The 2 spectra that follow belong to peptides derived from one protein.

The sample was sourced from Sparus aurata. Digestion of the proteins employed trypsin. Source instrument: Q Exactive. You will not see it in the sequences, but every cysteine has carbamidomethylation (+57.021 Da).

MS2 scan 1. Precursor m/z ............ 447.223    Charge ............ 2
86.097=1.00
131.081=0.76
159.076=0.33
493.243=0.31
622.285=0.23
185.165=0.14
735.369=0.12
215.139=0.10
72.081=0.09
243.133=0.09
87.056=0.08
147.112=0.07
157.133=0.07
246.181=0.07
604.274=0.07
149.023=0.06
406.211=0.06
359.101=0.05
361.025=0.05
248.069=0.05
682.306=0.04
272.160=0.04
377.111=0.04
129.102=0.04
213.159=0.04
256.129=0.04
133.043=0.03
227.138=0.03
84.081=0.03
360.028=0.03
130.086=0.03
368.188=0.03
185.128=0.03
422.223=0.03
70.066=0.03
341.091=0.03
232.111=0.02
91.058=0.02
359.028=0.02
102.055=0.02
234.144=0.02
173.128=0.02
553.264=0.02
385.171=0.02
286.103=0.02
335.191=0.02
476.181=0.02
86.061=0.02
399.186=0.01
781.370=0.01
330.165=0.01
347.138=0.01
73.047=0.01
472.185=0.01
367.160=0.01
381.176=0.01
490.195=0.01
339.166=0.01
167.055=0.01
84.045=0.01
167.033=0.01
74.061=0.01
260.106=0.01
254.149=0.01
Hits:
1. SALESCVK | 99%
Peak assignments:
72.081  immonium V
84.045  immonium E-H2O
84.081  immonium K-NH3
86.097  immonium L/I
102.055  immonium E
129.102  y1-H2O
130.086  y1-NH3
131.081  a2
133.043  immonium C(cam)
147.112  y1
157.133  int(AL-CO)
159.076  b2
185.128  int(AL)
215.139  int(LE-CO)
232.111  int(CV-CO)
243.133  int(LE)
246.181  y2
248.069  int(SC)
254.149  b3-H2O
260.106  int(CV)
272.160  b3
330.165  int(LES)
347.138  int(SCV)
359.101  int(ESC-H2O)
368.188  y6++
377.111  int(ESC)
406.211  y3
476.181  int(ESCV)
490.195  int(LESC)
493.243  y4
604.274  y5-H2O
622.285  y5
735.369  y6
Probable second peptide in the scan: IVEMSTSK (2+, m/z 447.73): b2 213.159, y2 234.144, y3 335.191, y4 422.223, y5 553.264, y6 682.306, y7 781.370

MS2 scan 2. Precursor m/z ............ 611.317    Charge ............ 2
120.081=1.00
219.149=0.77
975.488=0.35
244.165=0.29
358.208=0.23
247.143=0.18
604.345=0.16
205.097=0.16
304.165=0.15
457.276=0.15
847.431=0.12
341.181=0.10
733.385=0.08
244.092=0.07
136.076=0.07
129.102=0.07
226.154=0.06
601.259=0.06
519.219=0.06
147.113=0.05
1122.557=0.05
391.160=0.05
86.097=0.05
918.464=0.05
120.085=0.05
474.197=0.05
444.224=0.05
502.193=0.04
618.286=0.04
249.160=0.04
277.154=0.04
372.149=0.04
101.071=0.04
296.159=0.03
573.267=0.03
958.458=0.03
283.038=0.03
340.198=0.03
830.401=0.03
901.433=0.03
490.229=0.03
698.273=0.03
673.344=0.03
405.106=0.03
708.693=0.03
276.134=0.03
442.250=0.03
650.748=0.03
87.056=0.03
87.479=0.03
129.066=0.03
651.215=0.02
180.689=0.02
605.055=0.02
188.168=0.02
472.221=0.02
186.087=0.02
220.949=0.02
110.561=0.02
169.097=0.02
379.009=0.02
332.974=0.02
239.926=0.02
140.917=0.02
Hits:
1. VFGANEFVNPK | 99%
Peak assignments:
87.056  immonium N
101.071  int(GA-CO)
120.081  immonium F
129.066  int(GA)
129.102  y1-H2O
147.113  y1
186.087  int(AN)
205.097  int(FG)
219.149  a2
226.154  y2-H2O
244.092  int(NE)
244.165  y2
247.143  b2
276.134  int(FGA)
304.165  b3
340.198  y3-H2O
341.181  y3-NH3
358.208  y3
372.149  int(GANE)
391.160  int(NEF)
457.276  y4
472.221  b5-NH3
490.229  int(NEFV)
601.259  b6-NH3
604.345  y5
618.286  b6
733.385  y6
830.401  y7-NH3
847.431  y7
901.433  y8-NH3
918.464  y8
958.458  y9-NH3
975.488  y9
1122.557  y10

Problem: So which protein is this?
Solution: Alcohol dehydrogenase 1 (LOC115566466, A0A671WN04).

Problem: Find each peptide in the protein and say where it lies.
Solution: VFGANEFVNPK (236-246), SALESCVK (279-286).

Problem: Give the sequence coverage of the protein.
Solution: The peptides include 19 of the 398 residues of the protein (5%).